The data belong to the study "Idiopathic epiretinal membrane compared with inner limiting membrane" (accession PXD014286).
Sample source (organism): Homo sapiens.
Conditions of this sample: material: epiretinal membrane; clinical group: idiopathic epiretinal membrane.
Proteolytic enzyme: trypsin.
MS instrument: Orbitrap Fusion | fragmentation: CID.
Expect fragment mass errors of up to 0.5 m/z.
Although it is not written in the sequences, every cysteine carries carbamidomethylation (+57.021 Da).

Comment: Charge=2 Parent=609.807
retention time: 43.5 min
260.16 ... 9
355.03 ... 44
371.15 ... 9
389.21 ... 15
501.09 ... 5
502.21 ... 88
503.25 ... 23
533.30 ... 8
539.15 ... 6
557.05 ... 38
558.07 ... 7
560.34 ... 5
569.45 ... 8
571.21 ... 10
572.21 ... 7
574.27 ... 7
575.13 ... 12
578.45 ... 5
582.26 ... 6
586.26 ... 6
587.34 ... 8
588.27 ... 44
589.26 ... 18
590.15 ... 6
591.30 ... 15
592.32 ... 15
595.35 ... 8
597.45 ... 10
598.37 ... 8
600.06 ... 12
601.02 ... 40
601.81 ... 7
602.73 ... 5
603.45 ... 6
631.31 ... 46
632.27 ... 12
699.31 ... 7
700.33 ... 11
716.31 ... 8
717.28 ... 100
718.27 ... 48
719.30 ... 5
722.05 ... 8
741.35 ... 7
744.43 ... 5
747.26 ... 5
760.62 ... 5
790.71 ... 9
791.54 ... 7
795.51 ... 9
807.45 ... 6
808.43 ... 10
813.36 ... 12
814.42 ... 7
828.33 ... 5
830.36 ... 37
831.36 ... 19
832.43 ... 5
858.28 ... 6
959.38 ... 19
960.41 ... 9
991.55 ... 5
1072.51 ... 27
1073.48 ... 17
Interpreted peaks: y2 at 260.16, y3 at 389.21, y4 at 502.21, y5 at 631.31, y6 at 744.43, b5 at 588.27, b6 at 717.28, b7 at 830.36, b8 at 959.38, b9 at 1072.51, y3-H2O at 371.15, b5-NH3 at 571.21, b6-H2O at 699.31, b6-NH3 at 700.33, b7-NH3 at 813.36, a5 at 560.34, parent-H2O²⁺ at 601.02, y4 isotope at 503.25, b5 isotope at 589.26, y5 isotope at 632.27, b6 isotope at 718.27, b7-NH3 isotope at 814.42, b7 isotope at 831.36, b8 isotope at 960.41, b9 isotope at 1073.48
Best candidate: TMQNLEIELQ
Chance of being right: 99%
Mods: none
Chemical formula: C51H87N13O19S
Calculated monoisotopic mass: 1217.5962 Da
Explained intensity: 64%
Bonds covered: 6 of 9
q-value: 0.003
Protein's organism: Homo sapiens
Neutral mass: 1217.599 Da
Peptide ends: one end was not made by the enzyme